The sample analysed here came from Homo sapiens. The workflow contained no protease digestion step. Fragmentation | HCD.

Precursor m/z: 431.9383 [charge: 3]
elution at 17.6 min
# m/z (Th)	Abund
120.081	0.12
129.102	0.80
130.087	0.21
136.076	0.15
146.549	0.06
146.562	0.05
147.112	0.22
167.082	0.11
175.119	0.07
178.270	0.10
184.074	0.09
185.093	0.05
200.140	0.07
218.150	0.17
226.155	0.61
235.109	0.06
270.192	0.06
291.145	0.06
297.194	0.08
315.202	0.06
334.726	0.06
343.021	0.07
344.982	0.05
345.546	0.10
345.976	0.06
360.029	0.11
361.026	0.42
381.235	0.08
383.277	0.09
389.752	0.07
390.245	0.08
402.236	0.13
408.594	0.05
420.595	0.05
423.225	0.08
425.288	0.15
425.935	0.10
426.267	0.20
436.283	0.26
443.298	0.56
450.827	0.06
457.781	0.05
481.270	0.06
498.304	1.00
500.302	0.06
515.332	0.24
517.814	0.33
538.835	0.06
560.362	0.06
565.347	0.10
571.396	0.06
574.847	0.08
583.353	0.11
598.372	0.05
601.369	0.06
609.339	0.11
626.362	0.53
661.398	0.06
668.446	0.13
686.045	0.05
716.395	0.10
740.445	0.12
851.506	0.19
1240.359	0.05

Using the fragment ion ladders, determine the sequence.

The precursor's neutral mass is 1292.793 Da, given m/z 431.9383 and charge 3+.

Series: y; read from: C-terminus; start: water plus a proton (19.018):
y1 147.112: +128.094 = K
y2 218.150: +71.038 = A
y4 443.298: +225.148 = a gap that may be K + P (this step gives no order)
y5 571.396: +128.098 = K
y6 668.446: +97.050 = P
From the end of the y ladder to the whole peptide (MH+): 625.35 = residues not identified by this step

b series, reading in from the N-terminus, initial value a proton (1.007):
b2 270.192: +269.185 = a gap that may be L/I + R (this step gives no order)
b3 383.277: +113.085 = L/I
b4 498.304: +115.027 = D
b5 626.362: +128.058 = Q
b7 851.506: +225.144 = a gap that may be K + P (this step gives no order)

So far the sequence reads [269.185]LDQPK[225.148]AK, with masses in place of the unread parts. I and L are not distinguished.

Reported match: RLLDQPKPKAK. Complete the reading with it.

RL weighs 269.185, for the gap of 269.185.
PK weighs 225.148, for the gap of 225.148.
Peptide mass: 1292.793 Da (calculated).

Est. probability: 0.99
Peak annotations:
147.11,y1
218.15,y2
443.30,y4
571.40,y5
668.45,y6
334.73,y6^2
270.19,b2
383.28,b3
498.30,b4
626.36,b5
851.51,b7
538.84,b9^2
129.10,y1-H2O
130.09,y1-NH3
200.14,y2-H2O
425.29,y4-H2O
390.25,y7-NH3^2
609.34,b5-NH3
565.35,b10-H2O^2
425.94,precursor-H2O^3
426.27,precursor-NH3^3
226.16,int PK
297.19,int PKA